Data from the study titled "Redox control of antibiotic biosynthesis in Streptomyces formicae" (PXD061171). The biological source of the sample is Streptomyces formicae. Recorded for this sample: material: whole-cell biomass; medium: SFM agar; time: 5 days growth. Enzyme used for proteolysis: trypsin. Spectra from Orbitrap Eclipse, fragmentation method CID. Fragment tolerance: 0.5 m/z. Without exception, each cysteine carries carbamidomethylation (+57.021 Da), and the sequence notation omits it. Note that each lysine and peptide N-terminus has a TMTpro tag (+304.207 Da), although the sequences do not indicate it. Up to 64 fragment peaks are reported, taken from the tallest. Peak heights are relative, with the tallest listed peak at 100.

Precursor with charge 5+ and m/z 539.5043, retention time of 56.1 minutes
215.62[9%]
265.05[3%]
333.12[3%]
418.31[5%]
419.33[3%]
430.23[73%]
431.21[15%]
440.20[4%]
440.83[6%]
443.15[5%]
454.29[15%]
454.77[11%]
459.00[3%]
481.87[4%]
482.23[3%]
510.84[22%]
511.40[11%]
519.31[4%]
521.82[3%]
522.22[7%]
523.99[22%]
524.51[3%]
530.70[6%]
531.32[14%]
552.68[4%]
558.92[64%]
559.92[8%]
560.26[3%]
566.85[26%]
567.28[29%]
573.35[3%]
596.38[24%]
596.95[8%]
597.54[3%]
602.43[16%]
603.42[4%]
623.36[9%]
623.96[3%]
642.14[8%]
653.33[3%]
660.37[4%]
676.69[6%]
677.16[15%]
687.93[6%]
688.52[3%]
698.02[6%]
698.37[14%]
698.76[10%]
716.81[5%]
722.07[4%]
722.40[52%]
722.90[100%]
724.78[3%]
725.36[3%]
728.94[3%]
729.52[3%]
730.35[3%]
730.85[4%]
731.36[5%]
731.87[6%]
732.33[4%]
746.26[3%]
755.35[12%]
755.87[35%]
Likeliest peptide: LLAPAHLPQEQSQRPGHVPSAR (confidence 0.99)
Precursor error: +0.2 ppm
Explained intensity: 49%
Backbone bonds with an ion: 10 of 21
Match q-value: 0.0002
Order not fixed by the main ion series: P4-A5, P8-Q9, E10-H17, S20-R22
Marked peaks:
- 215.62: y4²⁺
- 333.12: y3
- 418.31: b1
- 430.23: y4
- 431.21: y4+i
- 454.29: b6²⁺
- 510.84: b7²⁺
- 531.32: b2
- 558.92: y15³⁺
- 596.38: y11²⁺ or y16³⁺
- 602.43: b3
- 603.42: b3+i
- 623.36: b9²⁺
- 642.14: y17³⁺
- 698.37: y19³⁺
- 722.40: b17³⁺
- 755.87: b18³⁺